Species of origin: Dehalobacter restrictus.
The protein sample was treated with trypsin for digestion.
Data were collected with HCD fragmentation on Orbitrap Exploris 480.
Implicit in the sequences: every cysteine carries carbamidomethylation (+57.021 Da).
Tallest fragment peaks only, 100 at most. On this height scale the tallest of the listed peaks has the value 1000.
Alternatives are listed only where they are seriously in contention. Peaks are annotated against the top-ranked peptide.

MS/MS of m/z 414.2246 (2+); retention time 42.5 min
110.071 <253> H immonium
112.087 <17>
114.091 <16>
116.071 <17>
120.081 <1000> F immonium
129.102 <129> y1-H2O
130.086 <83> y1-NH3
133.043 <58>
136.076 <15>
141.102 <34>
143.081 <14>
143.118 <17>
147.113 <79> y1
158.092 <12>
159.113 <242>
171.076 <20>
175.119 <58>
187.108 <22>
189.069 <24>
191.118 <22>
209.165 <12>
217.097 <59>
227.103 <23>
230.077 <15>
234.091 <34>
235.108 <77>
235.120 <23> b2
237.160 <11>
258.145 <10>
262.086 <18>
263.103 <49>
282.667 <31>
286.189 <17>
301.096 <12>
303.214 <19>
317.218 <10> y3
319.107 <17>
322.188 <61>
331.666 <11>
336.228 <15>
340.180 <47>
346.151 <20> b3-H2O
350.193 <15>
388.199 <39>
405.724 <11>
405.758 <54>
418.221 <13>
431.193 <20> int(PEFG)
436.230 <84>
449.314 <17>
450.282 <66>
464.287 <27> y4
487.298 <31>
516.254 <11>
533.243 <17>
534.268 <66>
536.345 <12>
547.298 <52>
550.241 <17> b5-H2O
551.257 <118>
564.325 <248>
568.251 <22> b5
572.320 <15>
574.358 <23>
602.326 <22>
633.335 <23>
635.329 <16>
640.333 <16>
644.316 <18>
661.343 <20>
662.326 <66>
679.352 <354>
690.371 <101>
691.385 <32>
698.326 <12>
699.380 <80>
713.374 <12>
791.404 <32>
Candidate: HPEFGIK, almost certain
Chemical formula: C39H58N10O10 | Precursor error: +1.1 ppm | Matched intensity: 37% | Backbone bonds with an ion: 5 of 6 | Protein match: Succinyl-CoA synthetase subunit beta (GQ588_06370, A0A857DJE4) | Position in protein: 218-224 | Order not shown by the fragments: H1-P2